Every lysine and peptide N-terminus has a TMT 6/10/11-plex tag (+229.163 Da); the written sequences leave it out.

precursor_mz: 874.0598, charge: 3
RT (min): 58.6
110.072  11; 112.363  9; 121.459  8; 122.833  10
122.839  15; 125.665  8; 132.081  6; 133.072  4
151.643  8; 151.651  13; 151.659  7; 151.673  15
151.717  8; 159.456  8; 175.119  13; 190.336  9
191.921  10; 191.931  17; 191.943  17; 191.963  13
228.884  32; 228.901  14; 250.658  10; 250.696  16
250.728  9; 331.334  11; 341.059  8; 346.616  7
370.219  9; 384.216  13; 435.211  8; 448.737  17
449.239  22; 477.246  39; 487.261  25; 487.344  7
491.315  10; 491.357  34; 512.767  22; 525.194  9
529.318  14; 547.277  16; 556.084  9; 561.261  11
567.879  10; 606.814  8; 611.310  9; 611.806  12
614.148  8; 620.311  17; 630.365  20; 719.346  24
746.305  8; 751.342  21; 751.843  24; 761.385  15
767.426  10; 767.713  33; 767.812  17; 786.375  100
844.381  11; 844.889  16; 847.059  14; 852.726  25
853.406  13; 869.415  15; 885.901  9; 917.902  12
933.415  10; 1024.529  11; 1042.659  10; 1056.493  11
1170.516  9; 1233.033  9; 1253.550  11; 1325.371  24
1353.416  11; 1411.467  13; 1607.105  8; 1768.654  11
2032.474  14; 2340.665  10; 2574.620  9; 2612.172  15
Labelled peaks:
| m/z | ion |
|---|---|
| 786.375 | y_6 |
| 477.246 | b_7++ |
| 852.726 | prec-CH4SO+++ |
| 751.843 | b_12++ iso1 |
| 512.767 | b_8++ |
| 751.342 | b_12++ |
| 630.365 | b_4 |
| 620.311 | b_10++ |
| 448.737 | b_6++ |
| 844.889 | b_13++ iso1 |
| 547.277 | b_9-H2O++ |
| 869.415 | y_7-CH4SO |
| 529.318 | b_3 |
| 175.119 | y_1 |
| 384.216 | b_5++ |
| 917.902 | b_14++ |
| 611.806 | b_10-NH3++ |
| 561.261 | y_4 |
| 1024.529 | b_8 |
| 110.072 | immonium H |
| 844.381 | b_13++ |
| 767.426 | b_5 |
| 933.415 | y_7 |
| 611.310 | b_10-H2O++ |
| 1170.516 | y_9-CH4SO |
| 746.305 | y_11-H2O++ |
Call: IGETHEGASQM(+15.99)DWM(+15.99)PQEQER
Confidence: confident, 99%
Modified residues: oxidation on M11 and oxidation on M14 | Elemental formula: C105[13C]4H167N30[15N]O40S2 | Calculated mass: 2619.1533 Da | Error: +1.6 ppm | Share of listed intensity explained: 40% | Backbone bonds with an ion: 12 of 19 | From protein: Elongation factor G (fusA, A0AAX0JZ08) | Residues: 42-61 | Taxon: Lacticaseibacillus rhamnosus | Order not fixed by the main ion series: I1-E3, S9-Q10, M11-D12, P15-Q16, E17-E19

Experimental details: The sample analysed here came from Lacticaseibacillus rhamnosus. The study compares the proteomes of naturally secreted extracellular vesicles (EVs) and artificially generated cell-derived vesicles (CDVs) from a water kefir isolate of Lactobacillus rhamnosus. The vesicle types were also compared in antioxidant and anti-inflammatory cell assays. Six samples were TMT 6-plex labelled and pooled into one LC-MS/MS run. Sample details: strain: BS-Pro-8 (KCTC 15876BP); material: bacterial vesicles (extracellular vesicles and cell-derived vesicles, pooled); method: TMT 6-plex, nano-LC C18, Orbitrap Exploris 480; tmt channels: extracellular vesicles and cell-derived vesicles. The enzyme used for digestion was trypsin. The technique used to fragment the peptides was HCD.